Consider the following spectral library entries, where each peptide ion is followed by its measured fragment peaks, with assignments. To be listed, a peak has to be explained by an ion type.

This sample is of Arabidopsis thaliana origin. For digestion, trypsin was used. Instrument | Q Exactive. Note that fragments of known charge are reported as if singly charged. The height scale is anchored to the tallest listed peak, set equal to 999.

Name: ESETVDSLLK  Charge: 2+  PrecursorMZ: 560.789
147.111 138 y1
189.085 175 a2
199.070 45 b2-18
260.195 62 y2
316.148 102 int. TVD
429.158 70 b4-18
460.309 135 y4
575.335 999 y5
674.405 763 y6
775.450 681 y7
904.492 134 y8
Confidence: high

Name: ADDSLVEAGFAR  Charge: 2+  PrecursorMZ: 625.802
120.080 28 imm(F)
159.075 26 a2
173.127 17 int. SL-28
175.070 16 int. DS-28
175.118 37 y1
187.070 80 b2
201.122 34 int. SL
203.065 61 int. DS
229.117 20 int. VE
300.081 40 int. DDS-18
302.096 54 b3
318.092 28 int. DDS
371.118 146 b4-18
389.128 113 b4
450.242 176 y4
474.217 66 a5
484.200 99 b5-18
502.210 30 b5
521.280 340 y5
650.321 812 y6
731.379 13 y7-18
749.389 999 y7
862.473 239 y8
949.503 108 y9
1064.529 156 y10
Confidence: high